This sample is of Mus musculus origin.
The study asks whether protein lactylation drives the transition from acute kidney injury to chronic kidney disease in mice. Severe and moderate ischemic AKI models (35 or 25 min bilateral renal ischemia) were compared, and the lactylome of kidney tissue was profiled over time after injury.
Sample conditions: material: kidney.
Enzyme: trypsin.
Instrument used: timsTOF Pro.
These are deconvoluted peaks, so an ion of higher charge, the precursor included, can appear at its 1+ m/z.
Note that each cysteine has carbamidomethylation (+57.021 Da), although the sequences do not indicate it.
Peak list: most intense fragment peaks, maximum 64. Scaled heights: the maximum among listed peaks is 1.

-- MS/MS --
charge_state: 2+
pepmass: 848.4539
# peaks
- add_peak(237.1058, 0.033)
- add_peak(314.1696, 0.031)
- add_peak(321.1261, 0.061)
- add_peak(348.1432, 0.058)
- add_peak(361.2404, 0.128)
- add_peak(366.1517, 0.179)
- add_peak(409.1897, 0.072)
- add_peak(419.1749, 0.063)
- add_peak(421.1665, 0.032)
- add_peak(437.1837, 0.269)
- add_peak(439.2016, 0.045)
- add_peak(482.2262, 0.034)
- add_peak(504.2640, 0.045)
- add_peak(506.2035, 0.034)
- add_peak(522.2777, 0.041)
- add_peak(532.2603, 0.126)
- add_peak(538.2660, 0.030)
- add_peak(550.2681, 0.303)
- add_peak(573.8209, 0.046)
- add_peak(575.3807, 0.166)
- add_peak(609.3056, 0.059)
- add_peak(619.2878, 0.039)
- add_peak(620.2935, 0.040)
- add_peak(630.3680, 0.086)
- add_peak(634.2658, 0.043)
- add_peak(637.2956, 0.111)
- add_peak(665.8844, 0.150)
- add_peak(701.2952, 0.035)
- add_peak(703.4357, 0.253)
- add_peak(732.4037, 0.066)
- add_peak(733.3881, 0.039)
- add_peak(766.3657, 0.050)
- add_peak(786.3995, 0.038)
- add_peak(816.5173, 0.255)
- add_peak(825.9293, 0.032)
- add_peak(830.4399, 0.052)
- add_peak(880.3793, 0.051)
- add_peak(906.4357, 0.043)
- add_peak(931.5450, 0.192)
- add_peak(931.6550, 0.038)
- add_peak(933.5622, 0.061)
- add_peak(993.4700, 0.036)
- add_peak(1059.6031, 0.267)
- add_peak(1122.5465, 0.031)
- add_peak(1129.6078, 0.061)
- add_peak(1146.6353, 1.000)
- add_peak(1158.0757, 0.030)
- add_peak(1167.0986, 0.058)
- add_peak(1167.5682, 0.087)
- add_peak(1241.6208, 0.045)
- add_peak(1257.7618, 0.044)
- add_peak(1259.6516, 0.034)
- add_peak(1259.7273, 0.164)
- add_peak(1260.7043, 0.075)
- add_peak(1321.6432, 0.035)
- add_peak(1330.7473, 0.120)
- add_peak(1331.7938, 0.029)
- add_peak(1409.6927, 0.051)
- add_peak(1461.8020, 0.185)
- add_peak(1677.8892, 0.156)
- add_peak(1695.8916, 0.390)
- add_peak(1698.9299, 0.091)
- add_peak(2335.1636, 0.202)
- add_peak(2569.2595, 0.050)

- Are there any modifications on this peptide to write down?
  The answer is yes: hydroxyisobutyrylation on K11.

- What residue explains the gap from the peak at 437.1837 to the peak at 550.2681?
  Observed difference: 113.0844. Matching residue: leucine or isoleucine (L/I). Residue mass: 113.0841.

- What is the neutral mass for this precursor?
  1694.893 Da, where the mass equals 2 times (m/z − 1.00728).

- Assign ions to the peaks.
  361.2404 = y3 | 575.3807 = y4 | 703.4357 = y5 | 816.5173 = y6 | 931.5450 = y7 | 1059.6031 = y8 | 1146.6353 = y9 | 573.8209 = y9 2+ | 1259.7273 = y10 | 630.3680 = y10 2+ | 1330.7473 = y11 | 665.8844 = y11 2+ | 1461.8020 = y12 | 366.1517 = b3 | 437.1837 = b4 | 550.2681 = b5 | 637.2956 = b6 | 880.3793 = b8 | 993.4700 = b9 | 1129.6078 = y9-NH3 | 348.1432 = b3-H2O | 419.1749 = b4-H2O | 532.2603 = b5-H2O | 619.2878 = b6-H2O | 409.1897 = a4 | 522.2777 = a5 | 609.3056 = a6 | 1695.8916 = precursor

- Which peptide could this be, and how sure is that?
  {"SFMALSQDIQK[+86.0368]TIK": 0.90}

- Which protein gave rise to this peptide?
  Caprin-1 (Caprin1, Q60865), residues 113 to 126.